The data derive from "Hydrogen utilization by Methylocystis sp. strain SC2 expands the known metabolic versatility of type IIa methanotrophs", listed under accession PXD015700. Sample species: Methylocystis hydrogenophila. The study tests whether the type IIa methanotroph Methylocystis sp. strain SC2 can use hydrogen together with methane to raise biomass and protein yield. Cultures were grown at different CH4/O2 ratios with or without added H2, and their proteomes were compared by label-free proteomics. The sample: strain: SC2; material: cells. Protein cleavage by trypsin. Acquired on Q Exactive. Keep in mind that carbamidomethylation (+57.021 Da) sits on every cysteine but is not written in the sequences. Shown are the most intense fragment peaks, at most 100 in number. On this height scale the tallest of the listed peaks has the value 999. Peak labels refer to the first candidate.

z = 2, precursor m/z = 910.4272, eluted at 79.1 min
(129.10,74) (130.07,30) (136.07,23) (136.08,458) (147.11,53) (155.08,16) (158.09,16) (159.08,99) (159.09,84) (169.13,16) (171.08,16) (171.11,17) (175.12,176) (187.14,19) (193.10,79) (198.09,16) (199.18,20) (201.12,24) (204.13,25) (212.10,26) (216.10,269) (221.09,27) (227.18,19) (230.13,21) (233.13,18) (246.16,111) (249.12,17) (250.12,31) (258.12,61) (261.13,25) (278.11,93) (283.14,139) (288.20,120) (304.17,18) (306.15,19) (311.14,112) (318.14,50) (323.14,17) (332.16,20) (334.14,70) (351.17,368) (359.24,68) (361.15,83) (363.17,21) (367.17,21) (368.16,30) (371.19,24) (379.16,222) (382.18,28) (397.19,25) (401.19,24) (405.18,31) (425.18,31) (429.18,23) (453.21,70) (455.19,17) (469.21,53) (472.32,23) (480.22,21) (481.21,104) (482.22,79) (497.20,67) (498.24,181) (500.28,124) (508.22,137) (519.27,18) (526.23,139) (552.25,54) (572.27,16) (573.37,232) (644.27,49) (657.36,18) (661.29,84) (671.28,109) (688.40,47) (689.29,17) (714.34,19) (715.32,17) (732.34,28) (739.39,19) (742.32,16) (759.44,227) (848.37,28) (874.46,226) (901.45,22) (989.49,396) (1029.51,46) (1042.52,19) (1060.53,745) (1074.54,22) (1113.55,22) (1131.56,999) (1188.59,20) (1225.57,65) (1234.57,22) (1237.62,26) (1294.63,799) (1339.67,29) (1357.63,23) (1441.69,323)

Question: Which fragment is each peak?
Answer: [(175.12, "y1 +R"), (246.16, "y2 +A"), (359.24, "y3 +I"), (472.32, "y4 +L"), (573.37, "y5 +T"), (688.40, "y6 +D"), (759.44, "y7 +A"), (874.46, "y8 +D"), (989.49, "y9 +D"), (1060.53, "y10 +A"), (1131.56, "y11 +A"), (1294.63, "y12 +Y"), (1441.69, "y13 +F"), (159.08, "b2 +TG"), (216.10, "b3 +G"), (379.16, "b4 +Y"), (526.23, "b5 +F"), (689.29, "b6 +Y"), (158.09, "y1-NH3"), (1042.52, "y10-H2O"), (1113.55, "y11-H2O"), (198.09, "b3-H2O"), (361.15, "b4-H2O"), (508.22, "b5-H2O"), (671.28, "b6-H2O"), (742.32, "b7-H2O"), (351.17, "a4"), (498.24, "a5"), (193.10, "int. GY-CO"), (199.18, "int. LI-CO"), (221.09, "int. GY"), (227.18, "int. LI"), (278.11, "int. GGY"), (283.14, "int. YF-CO"), (306.15, "int. YAA"), (311.14, "int. YF"), (368.16, "int. GYF"), (382.18, "int. FYA"), (425.18, "int. GGYF"), (453.21, "int. FYAA"), (136.08, "immonium Y")]

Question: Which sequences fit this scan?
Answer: TGGYFYAADDADTLIAR
Certainty: 0.99

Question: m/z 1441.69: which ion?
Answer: What appears at m/z 1441.69 is y13, namely the last 13 residues (FYAADDADTLIAR), charge 1+.

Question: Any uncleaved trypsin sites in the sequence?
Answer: It has none.

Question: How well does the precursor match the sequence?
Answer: Against the calculated m/z of 910.4285, the error is -1.4 ppm.